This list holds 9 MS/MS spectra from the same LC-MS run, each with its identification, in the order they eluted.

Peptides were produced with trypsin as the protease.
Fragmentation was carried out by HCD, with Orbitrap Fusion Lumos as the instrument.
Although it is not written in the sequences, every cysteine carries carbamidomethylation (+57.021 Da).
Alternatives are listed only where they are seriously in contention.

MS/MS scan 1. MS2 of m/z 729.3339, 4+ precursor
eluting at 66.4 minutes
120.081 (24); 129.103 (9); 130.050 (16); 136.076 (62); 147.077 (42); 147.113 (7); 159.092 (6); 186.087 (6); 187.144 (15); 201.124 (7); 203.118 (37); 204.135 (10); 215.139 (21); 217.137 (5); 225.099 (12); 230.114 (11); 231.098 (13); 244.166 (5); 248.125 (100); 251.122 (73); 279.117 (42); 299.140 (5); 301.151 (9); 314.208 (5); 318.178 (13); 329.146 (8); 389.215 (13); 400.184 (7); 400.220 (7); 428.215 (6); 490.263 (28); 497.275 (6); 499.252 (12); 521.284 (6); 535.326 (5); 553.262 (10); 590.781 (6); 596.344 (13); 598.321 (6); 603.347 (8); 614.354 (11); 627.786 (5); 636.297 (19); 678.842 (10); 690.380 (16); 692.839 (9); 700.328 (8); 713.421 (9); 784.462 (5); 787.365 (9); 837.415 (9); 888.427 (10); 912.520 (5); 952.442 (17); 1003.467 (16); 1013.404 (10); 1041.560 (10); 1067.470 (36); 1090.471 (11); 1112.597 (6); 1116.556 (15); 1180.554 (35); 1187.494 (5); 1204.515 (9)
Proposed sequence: SHGLKPM(+15.99)AFNDGIYYNSDTSFGSFDK
Assignment confidence: 90%
Elemental formula: C130H184N32O43S
Calculated mass: 2913.2916 Da
Mass error: +5.1 ppm
Backbone bonds with an ion: 9 of 25
Assigned peaks: immonium F 120.081; y1-H2O 129.103; immonium Y 136.076; y1 147.113; b2 225.099; int NDGI 400.184; y5 553.262; b12-NH3++ 627.786; b12++ 636.297; b13++ 692.839; y6 700.328; y7 787.365; y10 1090.471; y11-NH3 1187.494; y11 1204.515
Probable co-eluting peptide: FMLDDM(+15.99)SITANGK, 2+, precursor 729.84. Ions: y2 204.135; b2 279.117; y3 318.178; y4 389.215; y5 490.263; y6 603.347; y7 690.380; y8 837.415; y9 952.442; y10 1067.470; y11 1180.554

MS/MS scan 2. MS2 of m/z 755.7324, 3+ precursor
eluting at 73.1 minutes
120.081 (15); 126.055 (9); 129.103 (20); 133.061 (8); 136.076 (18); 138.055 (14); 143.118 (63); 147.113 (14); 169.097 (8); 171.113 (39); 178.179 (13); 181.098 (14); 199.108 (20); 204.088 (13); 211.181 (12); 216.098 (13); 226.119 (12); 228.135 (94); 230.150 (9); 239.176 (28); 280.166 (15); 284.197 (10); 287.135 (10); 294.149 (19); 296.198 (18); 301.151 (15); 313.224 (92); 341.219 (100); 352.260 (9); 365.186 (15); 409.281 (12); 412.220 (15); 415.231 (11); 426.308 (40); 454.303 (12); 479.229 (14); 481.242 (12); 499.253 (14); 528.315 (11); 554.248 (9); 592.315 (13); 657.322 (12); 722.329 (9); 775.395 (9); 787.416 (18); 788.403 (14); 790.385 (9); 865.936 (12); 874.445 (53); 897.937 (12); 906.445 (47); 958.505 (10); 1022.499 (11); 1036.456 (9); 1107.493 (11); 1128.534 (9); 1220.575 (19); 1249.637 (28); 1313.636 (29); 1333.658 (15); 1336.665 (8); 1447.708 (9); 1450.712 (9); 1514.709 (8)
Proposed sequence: GIGLIPTVNSPGHMDAILNAM(+15.99)K
Assignment confidence: 99%
Elemental formula: C98H165N27O30S2
Calculated mass: 2264.1657 Da
Mass error: +4.3 ppm
Backbone bonds with an ion: 12 of 21
Assigned peaks: y1-H2O 129.103; a2 143.118; y1 147.113; b2 171.113; int PT-H2O 181.098; int PT 199.108; b3 228.135; y2-CH4SO 230.150; int IGL 284.197; y2 294.149; int VNS 301.151; a4 313.224; b4 341.219; y3 365.186; int PTVN 412.220; y4-CH4SO 415.231; a5 426.308; b5 454.303; y4 479.229; int PTVNS 499.253; y5-CH4SO 528.315; y5 592.315; y12++ 657.322; y17-CH4SO++ 874.445; y17-NH3++ 897.937; y17++ 906.445; y9-CH4SO 958.505; y9 1022.499; y12-CH4SO 1249.637; y12 1313.636; y13-CH4SO 1336.665; y14-CH4SO 1450.712; y14 1514.709

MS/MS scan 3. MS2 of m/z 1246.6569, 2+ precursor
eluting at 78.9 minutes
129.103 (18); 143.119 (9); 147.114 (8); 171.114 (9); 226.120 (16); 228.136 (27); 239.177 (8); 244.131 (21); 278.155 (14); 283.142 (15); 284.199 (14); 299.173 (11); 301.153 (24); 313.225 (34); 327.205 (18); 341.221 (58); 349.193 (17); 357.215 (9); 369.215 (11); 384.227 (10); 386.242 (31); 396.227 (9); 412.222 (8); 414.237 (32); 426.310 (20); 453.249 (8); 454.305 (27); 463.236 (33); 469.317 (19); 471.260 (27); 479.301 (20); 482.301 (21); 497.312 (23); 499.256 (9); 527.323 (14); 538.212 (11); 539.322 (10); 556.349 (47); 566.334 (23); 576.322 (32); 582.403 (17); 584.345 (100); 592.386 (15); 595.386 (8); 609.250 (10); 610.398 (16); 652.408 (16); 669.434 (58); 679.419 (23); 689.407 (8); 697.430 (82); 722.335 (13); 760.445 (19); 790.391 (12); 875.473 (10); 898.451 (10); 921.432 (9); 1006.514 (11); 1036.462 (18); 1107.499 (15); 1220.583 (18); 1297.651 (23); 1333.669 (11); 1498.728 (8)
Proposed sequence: DKGIGLIPTVNSPGHMDAILNAMK
Assignment confidence: 99%
Elemental formula: C108H182N30O33S2
Calculated mass: 2491.2927 Da
Mass error: +2.6 ppm
Backbone bonds with an ion: 17 of 23
Assigned peaks: y1-H2O 129.103; int GI-CO 143.119; y1 147.114; int GI 171.114; b2-H2O 226.120; int LN 228.136; b2 244.131; y2 278.155; b3-H2O 283.142; int IGL 284.199; int LNA 299.173; b3 301.153; int ILN 341.221; y3 349.193; a4 386.242; b4-H2O 396.227; int PTVN 412.222; b4 414.237; b5-H2O 453.249; y4 463.236; b5 471.260; int PTVNS 499.256; int PGHMD 538.212; a6 556.349; b6-H2O 566.334; y5 576.322; b6 584.345; int PGHMDA 609.250; a7 669.434; b7-H2O 679.419; y6 689.407; b7 697.430; y7 760.445; y15-H2O++ 790.391; y8 875.473; y17++ 898.451; y9 1006.514; y12 1297.651; y14 1498.728

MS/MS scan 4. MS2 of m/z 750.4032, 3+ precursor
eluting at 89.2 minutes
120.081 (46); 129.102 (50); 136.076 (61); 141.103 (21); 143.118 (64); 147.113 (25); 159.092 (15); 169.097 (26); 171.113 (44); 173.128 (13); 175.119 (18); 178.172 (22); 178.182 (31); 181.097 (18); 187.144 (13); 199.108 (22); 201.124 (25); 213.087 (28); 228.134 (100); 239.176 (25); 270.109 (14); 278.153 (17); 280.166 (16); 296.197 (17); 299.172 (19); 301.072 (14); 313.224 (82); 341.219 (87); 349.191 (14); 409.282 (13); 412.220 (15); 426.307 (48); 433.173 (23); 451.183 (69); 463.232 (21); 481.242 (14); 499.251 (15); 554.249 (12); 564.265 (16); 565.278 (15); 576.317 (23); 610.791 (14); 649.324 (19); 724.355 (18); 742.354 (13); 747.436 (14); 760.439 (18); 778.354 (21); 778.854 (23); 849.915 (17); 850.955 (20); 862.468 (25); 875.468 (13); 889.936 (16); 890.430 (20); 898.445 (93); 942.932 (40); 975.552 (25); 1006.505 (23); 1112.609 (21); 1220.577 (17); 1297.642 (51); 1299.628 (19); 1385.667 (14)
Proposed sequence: GIGLIPTVNSPGHMDAILNAMK
Assignment confidence: 99%
Elemental formula: C98H165N27O29S2
Calculated mass: 2248.1708 Da
Mass error: +7.5 ppm
Backbone bonds with an ion: 14 of 21
Assigned peaks: y1-H2O 129.102; a2 143.118; y1 147.113; b2 171.113; b3 228.134; y2 278.153; int LNA 299.172; a4 313.224; b4 341.219; y3 349.191; int PTVN 412.220; y4 463.232; int PTVNS 499.251; y5 576.317; y12++ 649.324; y7 760.439; y16++ 849.915; y8 875.468; y17-NH3++ 889.936; y17-NH3++ isotope 890.430; y17++ 898.445; y9 1006.505; y12 1297.642

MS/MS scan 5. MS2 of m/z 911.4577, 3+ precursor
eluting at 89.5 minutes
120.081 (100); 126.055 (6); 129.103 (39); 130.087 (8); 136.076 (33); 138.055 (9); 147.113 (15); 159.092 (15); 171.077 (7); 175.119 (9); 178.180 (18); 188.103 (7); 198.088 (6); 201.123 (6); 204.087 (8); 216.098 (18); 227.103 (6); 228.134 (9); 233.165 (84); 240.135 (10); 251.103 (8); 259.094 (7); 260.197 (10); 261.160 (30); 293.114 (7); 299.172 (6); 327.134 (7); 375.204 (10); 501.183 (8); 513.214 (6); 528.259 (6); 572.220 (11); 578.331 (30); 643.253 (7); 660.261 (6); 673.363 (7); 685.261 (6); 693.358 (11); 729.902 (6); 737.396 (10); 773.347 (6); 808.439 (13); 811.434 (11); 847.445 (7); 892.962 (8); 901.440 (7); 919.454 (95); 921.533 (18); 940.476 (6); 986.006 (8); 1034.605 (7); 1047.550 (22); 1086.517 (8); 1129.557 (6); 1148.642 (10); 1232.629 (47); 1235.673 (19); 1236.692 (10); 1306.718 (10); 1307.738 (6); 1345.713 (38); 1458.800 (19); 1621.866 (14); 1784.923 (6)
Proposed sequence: FLNTNGDWYYILGQKPEDGGGFLK
Assignment confidence: 99%
Elemental formula: C128H182N30O37
Calculated mass: 2731.3282 Da
Mass error: +8.4 ppm
Backbone bonds with an ion: 14 of 23
Assigned peaks: immonium F 120.081; y1-H2O 129.103; y1-NH3 130.087; immonium Y 136.076; y1 147.113; immonium W 159.092; int NT-CO 188.103; int NT-H2O 198.088; int NT 216.098; int PE 227.103; int LN 228.134; a2 233.165; y2 260.197; b2 261.160; int LGQ 299.172; int YY 327.134; b3 375.204; int WYY 513.214; y6 578.331; y13++ 673.363; y7 693.358; y14++ 729.902; y15++ 811.434; y16++ 892.962; y9-H2O 901.440; y9 919.454; y17++ 986.006; y10 1047.550; y12 1232.629; y13 1345.713; y14 1458.800; y15 1621.866; y16 1784.923

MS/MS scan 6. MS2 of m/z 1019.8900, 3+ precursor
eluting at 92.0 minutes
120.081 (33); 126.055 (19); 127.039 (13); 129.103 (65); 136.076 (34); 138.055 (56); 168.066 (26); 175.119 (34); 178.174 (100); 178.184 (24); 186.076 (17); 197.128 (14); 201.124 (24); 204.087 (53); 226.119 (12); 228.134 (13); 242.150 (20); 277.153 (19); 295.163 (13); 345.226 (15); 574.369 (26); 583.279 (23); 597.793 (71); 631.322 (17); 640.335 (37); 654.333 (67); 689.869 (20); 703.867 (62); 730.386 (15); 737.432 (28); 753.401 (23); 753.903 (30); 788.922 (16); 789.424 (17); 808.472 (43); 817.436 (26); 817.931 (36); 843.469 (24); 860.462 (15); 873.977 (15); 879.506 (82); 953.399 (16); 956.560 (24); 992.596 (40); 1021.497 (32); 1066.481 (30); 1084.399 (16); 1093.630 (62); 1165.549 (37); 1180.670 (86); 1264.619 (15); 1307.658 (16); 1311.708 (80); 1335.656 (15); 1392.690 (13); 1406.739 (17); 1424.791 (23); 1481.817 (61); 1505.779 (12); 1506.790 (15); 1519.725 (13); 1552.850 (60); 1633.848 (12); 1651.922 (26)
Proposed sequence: KLPETGTHDSAGLVVAGLMSTLAAYGLTKR
Assignment confidence: 99%
Elemental formula: C134H225N37O42S
Calculated mass: 3056.6329 Da
Mass error: +5.0 ppm
Backbone bonds with an ion: 15 of 29
Assigned peaks: immonium Y 136.076; y1 175.119; int VAG 228.134; int AGL 242.150; y5 574.369; b12++ 597.793; b13++ 654.333; b14++ 703.867; y6 737.432; b15++ 753.401; b15++ isotope 753.903; b16++ 788.922; b16++ isotope 789.424; y7 808.472; b17++ 817.436; b17++ isotope 817.931; b18++ 873.977; y8 879.506; y9 992.596; y10 1093.630; y11 1180.670; b13 1307.658; y12 1311.708; b14 1406.739; y13 1424.791; y14 1481.817; b15 1505.779; b15 isotope 1506.790; y15 1552.850; b17 1633.848; y16 1651.922

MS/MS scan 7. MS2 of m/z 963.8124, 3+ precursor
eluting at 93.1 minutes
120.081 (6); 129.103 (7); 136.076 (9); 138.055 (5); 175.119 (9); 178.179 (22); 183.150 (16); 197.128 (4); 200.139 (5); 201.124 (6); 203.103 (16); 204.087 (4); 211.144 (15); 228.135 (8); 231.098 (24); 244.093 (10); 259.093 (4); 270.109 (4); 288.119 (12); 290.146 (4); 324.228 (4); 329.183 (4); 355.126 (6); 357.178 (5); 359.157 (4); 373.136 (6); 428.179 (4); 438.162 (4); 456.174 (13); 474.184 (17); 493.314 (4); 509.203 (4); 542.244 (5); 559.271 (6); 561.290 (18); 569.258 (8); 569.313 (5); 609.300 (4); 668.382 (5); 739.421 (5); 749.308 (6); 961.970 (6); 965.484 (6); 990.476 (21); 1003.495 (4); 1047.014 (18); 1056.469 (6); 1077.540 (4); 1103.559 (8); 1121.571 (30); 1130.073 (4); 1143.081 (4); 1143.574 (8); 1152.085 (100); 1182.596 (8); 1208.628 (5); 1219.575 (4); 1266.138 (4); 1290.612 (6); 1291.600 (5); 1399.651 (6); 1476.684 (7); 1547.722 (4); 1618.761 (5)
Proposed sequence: TEGADIPIIGGMVAAWADTPSARYSPSR
Assignment confidence: 90%
Elemental formula: C126H197N35O41S
Calculated mass: 2888.4127 Da
Mass error: +0.9 ppm
Backbone bonds with an ion: 12 of 27
Assigned peaks: immonium Y 136.076; y1 175.119; int IP-CO 183.150; a2 203.103; int IP 211.144; int IGG 228.135; b2 231.098; int GAD 244.093; b3-H2O 270.109; b3 288.119; int IPI 324.228; int GADI 357.178; b4 359.157; int EGAD 373.136; b5-H2O 456.174; b5 474.184; y10++ 561.290; b6-H2O 569.258; int PIIGGM 569.313; y5 609.300; y18++ 961.970; y19++ 990.476; y9-NH3 1003.495; y20++ 1047.014; y21++ 1103.559; y10 1121.571; y22-H2O++ 1143.081; y22-NH3++ 1143.574; y22++ 1152.085; y23++ 1208.628; y11-NH3 1219.575; y12-NH3 1290.612; y13-NH3 1476.684; y14-NH3 1547.722; y15-NH3 1618.761

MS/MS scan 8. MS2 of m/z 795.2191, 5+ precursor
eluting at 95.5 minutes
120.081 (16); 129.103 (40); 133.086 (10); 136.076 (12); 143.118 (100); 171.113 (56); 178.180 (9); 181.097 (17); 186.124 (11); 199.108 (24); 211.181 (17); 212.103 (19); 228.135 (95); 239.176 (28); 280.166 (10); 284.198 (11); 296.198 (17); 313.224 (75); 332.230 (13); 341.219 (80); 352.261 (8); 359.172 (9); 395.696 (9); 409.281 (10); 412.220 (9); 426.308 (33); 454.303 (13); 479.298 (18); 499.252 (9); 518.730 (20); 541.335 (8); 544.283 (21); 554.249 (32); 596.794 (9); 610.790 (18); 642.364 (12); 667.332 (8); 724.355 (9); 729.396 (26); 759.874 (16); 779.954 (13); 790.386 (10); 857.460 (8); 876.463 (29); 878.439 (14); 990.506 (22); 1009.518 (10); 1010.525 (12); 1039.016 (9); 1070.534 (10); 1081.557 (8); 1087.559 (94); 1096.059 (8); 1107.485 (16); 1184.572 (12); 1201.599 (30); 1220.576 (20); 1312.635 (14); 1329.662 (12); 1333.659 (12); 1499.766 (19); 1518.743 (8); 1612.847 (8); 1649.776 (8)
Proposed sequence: GIGLIPTVNSPGHMDAILNAMKELGIQNPNFSYFGKK
Assignment confidence: 90%
Elemental formula: C179H283N47O51S2
Calculated mass: 3971.0437 Da
Mass error: +3.9 ppm
Backbone bonds with an ion: 15 of 36
Assigned peaks: immonium F 120.081; y1-H2O 129.103; immonium Y 136.076; a2 143.118; b2 171.113; int PT-H2O 181.097; int GK 186.124; int PT 199.108; int NP 212.103; b3 228.135; int IGL 284.198; a4 313.224; y3 332.230; b4 341.219; int PNF 359.172; int PTVN 412.220; a5 426.308; b5 454.303; y4 479.298; int PTVNS 499.252; y9++ 544.283; y5 642.364; y6 729.396; y7 876.463; y8 990.506; y9-NH3 1070.534; y9 1087.559; y10-NH3 1184.572; y10 1201.599; y11-NH3 1312.635; y11 1329.662; y13 1499.766; y14 1612.847

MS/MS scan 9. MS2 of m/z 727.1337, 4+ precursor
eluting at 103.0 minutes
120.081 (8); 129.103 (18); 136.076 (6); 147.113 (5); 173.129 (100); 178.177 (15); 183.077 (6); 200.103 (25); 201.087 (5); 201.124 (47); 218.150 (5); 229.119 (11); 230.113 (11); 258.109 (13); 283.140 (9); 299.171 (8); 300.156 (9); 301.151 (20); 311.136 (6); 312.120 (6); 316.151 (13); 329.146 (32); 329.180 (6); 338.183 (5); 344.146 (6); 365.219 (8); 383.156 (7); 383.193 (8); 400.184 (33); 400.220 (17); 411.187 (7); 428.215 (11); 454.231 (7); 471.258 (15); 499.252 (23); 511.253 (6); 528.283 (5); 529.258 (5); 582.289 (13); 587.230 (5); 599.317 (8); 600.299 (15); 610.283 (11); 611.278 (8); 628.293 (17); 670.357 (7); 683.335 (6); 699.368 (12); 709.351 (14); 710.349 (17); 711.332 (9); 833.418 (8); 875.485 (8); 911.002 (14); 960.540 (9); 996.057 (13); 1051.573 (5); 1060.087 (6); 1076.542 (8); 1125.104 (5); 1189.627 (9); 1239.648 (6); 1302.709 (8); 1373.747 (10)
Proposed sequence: TVDLDNEQAVAFTKALIDKYAAYFAK
Assignment confidence: 99%
Elemental formula: C134H205N31O41
Calculated mass: 2904.4909 Da
Mass error: +5.1 ppm
Backbone bonds with an ion: 18 of 25
Assigned peaks: immonium F 120.081; y1-H2O 129.103; immonium Y 136.076; y1 147.113; a2 173.129; int QA 200.103; b2 201.124; y2 218.150; int DL 229.119; int EQ-CO 230.113; int EQ 258.109; int QAV 299.171; int EQA-H2O 311.136; b3 316.151; int EQA 329.146; int DLD 344.146; y3 365.219; int EQAV 428.215; y4-NH3 511.253; y4 528.283; y5-NH3 582.289; y5 599.317; y6 670.357; y7 833.418; y15++ 875.485; y16++ 911.002; y17++ 960.540; y18++ 996.057; y19-NH3++ 1051.573; y19++ 1060.087; y9 1076.542; y10 1189.627; y11 1302.709; y12 1373.747